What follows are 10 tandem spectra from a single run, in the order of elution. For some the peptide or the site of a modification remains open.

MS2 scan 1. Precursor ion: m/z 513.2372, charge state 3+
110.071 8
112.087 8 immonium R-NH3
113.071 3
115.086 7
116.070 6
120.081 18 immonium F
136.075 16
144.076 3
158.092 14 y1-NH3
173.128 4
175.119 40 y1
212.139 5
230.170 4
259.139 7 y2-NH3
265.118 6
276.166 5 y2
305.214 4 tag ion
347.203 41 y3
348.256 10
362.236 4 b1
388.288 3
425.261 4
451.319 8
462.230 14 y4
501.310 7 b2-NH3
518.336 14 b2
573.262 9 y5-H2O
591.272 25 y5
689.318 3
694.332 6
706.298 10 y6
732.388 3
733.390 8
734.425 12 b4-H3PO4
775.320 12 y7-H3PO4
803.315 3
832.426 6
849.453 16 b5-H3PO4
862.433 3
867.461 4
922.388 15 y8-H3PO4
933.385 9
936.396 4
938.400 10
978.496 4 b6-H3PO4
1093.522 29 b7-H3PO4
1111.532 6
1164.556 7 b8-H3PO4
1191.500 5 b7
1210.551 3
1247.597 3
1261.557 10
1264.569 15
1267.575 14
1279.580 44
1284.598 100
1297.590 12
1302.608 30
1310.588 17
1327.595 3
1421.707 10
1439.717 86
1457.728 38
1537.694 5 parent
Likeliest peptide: (+304.21)-GRFS(+79.97)DEDATR (secure)
Precursor error: +0.2 ppm | Backbone bonds with an ion: 8 of 9 | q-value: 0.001 | Protein: Double cortin and calcium/calmodulin-dependent protein kinase-like 1, isoform CRA_a (Dcamkl1, A6JVF5) | Location: 288-297 | Order not shown by the fragments: F3-S4

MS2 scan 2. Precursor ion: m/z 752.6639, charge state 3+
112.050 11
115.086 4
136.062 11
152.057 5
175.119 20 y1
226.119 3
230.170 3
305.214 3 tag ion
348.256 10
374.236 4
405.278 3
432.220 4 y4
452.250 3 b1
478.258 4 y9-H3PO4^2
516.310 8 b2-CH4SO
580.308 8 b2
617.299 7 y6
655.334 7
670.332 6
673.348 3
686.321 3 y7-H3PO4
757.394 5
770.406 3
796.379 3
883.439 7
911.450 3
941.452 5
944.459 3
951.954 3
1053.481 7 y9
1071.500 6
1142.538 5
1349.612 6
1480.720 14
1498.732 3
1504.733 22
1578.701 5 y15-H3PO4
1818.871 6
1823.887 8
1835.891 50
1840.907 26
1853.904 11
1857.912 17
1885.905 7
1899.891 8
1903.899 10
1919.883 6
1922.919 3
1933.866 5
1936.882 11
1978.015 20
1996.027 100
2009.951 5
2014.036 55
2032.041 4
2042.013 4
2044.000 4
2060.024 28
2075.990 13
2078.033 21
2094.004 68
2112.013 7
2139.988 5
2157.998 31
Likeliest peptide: (+304.21)-M(+15.99)QPQS(+79.97)SGSLRS(+79.97)NAGAER (uncertain); alternatively (+304.21)-M(+15.99)QPQSSGS(+79.97)LRS(+79.97)NAGAER (outside chance); alternatively (+304.21)-M(+15.99)QPQSS(+79.97)GSLRS(+79.97)NAGAER (outside chance)
Same sequence; the site is what is uncertain.

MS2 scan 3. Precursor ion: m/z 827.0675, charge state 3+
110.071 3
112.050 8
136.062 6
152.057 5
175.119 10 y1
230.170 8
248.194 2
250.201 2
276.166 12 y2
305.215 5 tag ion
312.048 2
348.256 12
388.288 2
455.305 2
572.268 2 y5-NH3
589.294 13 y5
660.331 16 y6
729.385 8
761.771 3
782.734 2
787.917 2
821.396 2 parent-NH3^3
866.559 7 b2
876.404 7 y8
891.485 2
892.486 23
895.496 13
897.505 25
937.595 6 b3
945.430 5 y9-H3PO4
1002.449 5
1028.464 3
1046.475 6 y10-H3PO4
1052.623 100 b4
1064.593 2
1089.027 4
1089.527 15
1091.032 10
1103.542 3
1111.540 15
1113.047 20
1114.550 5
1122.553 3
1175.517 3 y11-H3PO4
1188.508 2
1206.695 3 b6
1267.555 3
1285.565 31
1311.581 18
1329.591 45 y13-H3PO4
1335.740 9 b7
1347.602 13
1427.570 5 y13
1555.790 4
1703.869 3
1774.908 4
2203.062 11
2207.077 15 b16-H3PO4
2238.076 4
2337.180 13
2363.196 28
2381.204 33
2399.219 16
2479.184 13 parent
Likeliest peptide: (+304.21)-K(+304.21)EADPGETS(+79.97)SEAPSETR (probable)
Precursor error: +1.4 ppm | Backbone bonds with an ion: 10 of 16 | Protein: 1-phosphatidylinositol 4,5-bisphosphate phosphodiesterase beta-1 (Plcb1, P10687) | Location: 840-856 | Order not shown by the fragments: K1-E2, P5-G6, T8-S9, S10-E11, P13-E15

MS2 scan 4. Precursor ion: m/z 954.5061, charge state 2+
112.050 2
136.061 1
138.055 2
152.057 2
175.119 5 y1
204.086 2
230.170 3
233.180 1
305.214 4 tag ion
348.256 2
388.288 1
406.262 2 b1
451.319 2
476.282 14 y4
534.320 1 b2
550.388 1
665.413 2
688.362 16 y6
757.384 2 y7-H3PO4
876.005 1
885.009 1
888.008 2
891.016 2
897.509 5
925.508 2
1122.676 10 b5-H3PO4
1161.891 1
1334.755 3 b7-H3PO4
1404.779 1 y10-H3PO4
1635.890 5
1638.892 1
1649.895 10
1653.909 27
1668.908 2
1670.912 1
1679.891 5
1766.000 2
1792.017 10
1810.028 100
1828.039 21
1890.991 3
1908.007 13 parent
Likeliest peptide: (+304.21)-TQSK(+304.21)S(+79.97)PDSTLR (secure)
Precursor error: -1.8 ppm | Backbone bonds with an ion: 5 of 10 | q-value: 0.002 | Protein: E3 ubiquitin-protein ligase MGRN1 (Mgrn1, Q5XIQ4) | Location: 425-435 | Order not shown by the fragments: S3-S5, P6-D7, S8-L10

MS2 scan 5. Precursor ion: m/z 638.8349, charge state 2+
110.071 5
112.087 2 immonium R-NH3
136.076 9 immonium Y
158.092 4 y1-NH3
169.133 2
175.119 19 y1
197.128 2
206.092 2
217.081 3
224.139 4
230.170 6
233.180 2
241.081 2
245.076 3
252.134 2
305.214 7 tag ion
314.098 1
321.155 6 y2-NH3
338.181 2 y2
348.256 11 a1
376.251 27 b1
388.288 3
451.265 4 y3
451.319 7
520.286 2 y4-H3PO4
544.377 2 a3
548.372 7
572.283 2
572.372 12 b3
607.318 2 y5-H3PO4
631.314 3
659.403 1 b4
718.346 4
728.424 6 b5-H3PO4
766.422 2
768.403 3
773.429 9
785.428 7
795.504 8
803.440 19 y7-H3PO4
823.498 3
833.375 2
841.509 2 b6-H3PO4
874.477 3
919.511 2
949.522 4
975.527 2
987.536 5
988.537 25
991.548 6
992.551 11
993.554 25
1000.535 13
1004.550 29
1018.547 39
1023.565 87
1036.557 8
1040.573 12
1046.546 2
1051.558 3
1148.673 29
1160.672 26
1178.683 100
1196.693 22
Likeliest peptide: (+304.21)-APVSS(+79.97)LYR (secure)
Precursor error: +0.3 ppm | Backbone bonds with an ion: 6 of 7 | Protein: Protocadherin gamma-C3 (Pcdhgc3, I6LBX8) | Location: 729-736 | Order not shown by the fragments: P2-V3

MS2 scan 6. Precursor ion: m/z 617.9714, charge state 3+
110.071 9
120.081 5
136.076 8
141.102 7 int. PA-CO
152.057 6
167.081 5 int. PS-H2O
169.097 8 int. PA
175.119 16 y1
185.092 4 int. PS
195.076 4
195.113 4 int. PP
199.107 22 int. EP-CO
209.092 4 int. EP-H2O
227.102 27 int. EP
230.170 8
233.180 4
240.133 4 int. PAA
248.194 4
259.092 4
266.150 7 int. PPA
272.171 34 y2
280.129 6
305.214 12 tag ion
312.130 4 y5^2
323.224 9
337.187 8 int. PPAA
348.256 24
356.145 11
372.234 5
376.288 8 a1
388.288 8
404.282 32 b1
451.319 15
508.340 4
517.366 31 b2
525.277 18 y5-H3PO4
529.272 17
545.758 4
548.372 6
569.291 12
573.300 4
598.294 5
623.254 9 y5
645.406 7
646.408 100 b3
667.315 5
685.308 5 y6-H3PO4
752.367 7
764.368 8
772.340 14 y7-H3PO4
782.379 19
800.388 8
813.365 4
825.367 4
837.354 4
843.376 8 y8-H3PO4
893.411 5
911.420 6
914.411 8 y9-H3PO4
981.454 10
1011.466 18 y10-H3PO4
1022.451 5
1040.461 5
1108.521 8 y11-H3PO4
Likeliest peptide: (+304.21)-VIEPPAASC(+57.02)PSS(+79.97)PR (probable); alternatively (+304.21)-VIEPPAASC(+57.02)PS(+79.97)SPR (outside chance)
Same sequence; the site is what is uncertain.
Precursor error: +0.1 ppm | Backbone bonds with an ion: 6 of 13 | Protein: Ral guanine nucleotide dissociation stimulator like 3 (Ralgdsl3, A0ABK0LCF5) | Location: 551-564 | Order not shown by the fragments: P4-C9, P10-S12

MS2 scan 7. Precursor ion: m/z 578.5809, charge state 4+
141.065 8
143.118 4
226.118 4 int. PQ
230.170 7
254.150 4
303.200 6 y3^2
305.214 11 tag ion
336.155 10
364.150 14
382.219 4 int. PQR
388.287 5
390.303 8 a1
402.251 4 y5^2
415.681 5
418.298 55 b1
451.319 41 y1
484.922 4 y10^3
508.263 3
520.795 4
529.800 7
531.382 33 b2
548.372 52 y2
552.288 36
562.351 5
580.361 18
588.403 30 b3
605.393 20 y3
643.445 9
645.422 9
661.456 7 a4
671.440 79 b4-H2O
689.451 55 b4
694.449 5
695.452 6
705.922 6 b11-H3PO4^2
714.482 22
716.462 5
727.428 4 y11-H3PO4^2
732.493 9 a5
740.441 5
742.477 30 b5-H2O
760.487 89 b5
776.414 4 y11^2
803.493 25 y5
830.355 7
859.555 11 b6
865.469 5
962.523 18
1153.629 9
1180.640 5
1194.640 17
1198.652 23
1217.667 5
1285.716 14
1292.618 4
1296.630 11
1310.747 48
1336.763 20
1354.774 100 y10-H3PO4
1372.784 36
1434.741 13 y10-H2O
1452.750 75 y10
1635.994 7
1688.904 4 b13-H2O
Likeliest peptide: (+304.21)-LIGTAVPQRTS(+79.97)PTGPK(+304.21) (probable); alternatively (+304.21)-LIGTAVPQRT(+79.97)SPTGPK(+304.21) (outside chance)
Same sequence; the site is what is uncertain.
Precursor error: -0.6 ppm | Backbone bonds with an ion: 10 of 15 | Protein: Microtubule-associated protein RP/EB family member 3 (Mapre3, Q5XIT1) | Location: 152-167 | Order not shown by the fragments: P7-S11, P12-T13

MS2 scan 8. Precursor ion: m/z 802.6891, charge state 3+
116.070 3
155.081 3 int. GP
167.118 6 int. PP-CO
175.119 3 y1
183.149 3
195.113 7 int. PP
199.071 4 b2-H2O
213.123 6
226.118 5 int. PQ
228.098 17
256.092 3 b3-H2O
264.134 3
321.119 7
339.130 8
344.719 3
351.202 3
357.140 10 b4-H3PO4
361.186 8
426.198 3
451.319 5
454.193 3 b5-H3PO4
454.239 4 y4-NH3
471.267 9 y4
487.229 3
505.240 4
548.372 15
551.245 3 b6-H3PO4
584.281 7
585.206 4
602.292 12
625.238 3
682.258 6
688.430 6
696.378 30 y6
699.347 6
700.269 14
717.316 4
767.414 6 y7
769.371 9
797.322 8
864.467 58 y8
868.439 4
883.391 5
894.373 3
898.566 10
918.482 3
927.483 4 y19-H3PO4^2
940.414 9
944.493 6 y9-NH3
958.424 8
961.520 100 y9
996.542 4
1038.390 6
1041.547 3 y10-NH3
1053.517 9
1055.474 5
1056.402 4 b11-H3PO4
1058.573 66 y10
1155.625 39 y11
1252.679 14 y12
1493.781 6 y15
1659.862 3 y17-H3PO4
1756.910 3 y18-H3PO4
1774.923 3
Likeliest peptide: (+42.01)-SSGT(+79.97)PPPS(+79.97)PSGPPPPPAPQPQAR (uncertain); alternatively (+42.01)-S(+79.97)SGTPPPS(+79.97)PSGPPPPPAPQPQAR (outside chance); alternatively (+42.01)-SS(+79.97)GTPPPS(+79.97)PSGPPPPPAPQPQAR (outside chance)
Same sequence; the site is what is uncertain.
Protein: Wolframin ER transmembrane glycoprotein (Wfs1, E9PT53) | Location: 55-77

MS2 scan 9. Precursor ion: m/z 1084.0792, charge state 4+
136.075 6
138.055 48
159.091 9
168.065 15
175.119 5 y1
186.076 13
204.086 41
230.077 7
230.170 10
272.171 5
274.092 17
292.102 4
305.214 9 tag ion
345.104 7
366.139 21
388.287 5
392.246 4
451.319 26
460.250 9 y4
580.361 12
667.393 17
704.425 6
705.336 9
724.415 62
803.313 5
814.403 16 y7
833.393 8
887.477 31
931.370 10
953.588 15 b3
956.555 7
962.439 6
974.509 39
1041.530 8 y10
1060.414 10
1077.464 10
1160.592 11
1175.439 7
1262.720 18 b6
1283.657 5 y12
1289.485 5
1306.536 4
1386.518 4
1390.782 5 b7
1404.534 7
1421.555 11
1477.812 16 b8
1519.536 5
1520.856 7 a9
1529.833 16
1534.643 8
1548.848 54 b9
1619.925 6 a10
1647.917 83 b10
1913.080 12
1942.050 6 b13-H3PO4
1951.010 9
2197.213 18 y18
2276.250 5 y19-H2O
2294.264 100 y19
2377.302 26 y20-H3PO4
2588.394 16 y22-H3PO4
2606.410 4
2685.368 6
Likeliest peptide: (+304.21)-EK(+304.21)SPPDQSAVPNT(+79.97)PPSTPVK(+304.21)LEGGLPQEPTSR (probable)
Precursor error: +1.2 ppm | Backbone bonds with an ion: 13 of 31 | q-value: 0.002 | Protein: Alpha-adducin (Add1, Q63028) | Location: 598-629 | Order not shown by the fragments: E1-S3, P4-D6, P11-T13, P15-K20, L21-E22, G23-L25, P26-E28, P29-S31

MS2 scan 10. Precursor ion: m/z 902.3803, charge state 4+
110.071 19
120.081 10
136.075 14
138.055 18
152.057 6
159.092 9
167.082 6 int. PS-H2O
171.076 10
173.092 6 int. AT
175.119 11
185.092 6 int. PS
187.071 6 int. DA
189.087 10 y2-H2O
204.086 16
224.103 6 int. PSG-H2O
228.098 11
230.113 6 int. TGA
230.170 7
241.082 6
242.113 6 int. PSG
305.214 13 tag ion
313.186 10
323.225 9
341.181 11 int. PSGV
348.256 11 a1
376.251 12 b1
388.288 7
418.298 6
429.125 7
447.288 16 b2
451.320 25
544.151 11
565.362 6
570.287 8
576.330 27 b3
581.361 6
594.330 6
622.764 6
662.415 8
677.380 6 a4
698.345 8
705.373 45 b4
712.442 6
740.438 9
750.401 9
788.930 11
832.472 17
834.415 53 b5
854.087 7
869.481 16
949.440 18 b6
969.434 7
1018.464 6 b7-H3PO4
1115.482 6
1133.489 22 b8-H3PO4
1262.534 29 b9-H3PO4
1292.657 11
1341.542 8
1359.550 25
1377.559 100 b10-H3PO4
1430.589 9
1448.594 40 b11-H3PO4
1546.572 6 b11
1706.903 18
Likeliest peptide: (+304.21)-AAEEEDS(+79.97)DEDAVLAPSGVTGAGAGDDGDGQATGST (probable)
Precursor error: -1.5 ppm | Backbone bonds with an ion: 7 of 34 | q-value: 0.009 | Protein: Ran-binding protein 3 (Ranbp3, A0A8I5ZVI9) | Location: 560-594 | Order not shown by the fragments: S7-A11, V12-T35

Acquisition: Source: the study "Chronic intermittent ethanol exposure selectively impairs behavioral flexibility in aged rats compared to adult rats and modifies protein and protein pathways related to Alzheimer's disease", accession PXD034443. Biological source: Rattus norvegicus. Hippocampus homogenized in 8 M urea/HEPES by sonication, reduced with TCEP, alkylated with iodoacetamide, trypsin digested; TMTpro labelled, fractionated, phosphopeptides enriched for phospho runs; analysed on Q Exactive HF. Experimental condition: material: hippocampus; time: aged (70 weeks old at start); extract: phosphopeptide enrichment; tmt mix: ethanol gavage and water gavage rats; fraction: 11. Digestion: trypsin. What were the spectra measured on? Q Exactive HF.